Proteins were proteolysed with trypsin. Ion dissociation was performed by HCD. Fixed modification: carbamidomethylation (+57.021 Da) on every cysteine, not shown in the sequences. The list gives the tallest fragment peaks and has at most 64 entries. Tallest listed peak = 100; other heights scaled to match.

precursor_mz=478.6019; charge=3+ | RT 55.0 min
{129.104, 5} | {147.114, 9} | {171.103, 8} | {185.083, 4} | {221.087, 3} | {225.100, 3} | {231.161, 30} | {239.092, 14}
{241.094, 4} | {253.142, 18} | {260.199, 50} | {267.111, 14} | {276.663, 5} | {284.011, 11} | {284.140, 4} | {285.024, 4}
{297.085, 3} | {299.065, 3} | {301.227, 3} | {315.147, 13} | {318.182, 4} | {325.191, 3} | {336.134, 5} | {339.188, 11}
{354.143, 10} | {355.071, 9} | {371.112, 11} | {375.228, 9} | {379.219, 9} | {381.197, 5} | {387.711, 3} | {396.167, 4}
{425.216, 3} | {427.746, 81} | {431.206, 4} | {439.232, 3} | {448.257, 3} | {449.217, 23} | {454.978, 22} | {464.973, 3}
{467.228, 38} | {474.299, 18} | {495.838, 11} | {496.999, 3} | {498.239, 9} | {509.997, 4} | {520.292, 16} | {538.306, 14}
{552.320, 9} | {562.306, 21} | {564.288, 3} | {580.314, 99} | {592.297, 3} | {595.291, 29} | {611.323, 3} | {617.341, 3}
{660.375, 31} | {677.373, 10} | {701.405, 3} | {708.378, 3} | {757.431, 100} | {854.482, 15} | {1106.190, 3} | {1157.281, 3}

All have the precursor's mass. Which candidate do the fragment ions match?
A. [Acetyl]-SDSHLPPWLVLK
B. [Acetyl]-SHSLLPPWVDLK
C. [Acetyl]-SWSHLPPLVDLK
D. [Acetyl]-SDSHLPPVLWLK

[Acetyl]-SHSLLPPWVDLK, choice B. Matched b and y fragment ions: 2 for A, 16 for B, 4 for C and 2 for D.

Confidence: near certain
Annotation: 147.114 is y1 | 260.199 is y2 | 375.228 is y3 | 474.299 is y4 | 660.375 is y5 | 757.431 is y6 | 379.219 is y6 2+ | 854.482 is y7 | 427.746 is y7 2+ | 267.111 is b2 | 354.143 is b3 | 467.228 is b4 | 580.314 is b5 | 677.373 is b6 | 339.188 is b6 2+ | 387.711 is b7 2+ | 129.104 is y1-H2O | 336.134 is b3-H2O | 449.217 is b4-H2O | 562.306 is b5-H2O | 439.232 is a4 | 552.320 is a5 | 225.100 is HS internal | 284.140 is PW internal | 381.197 is PPW internal | 498.239 is PWVD internal | 595.291 is PPWVD internal | 611.323 is PWVDL internal | 708.378 is PPWVDL internal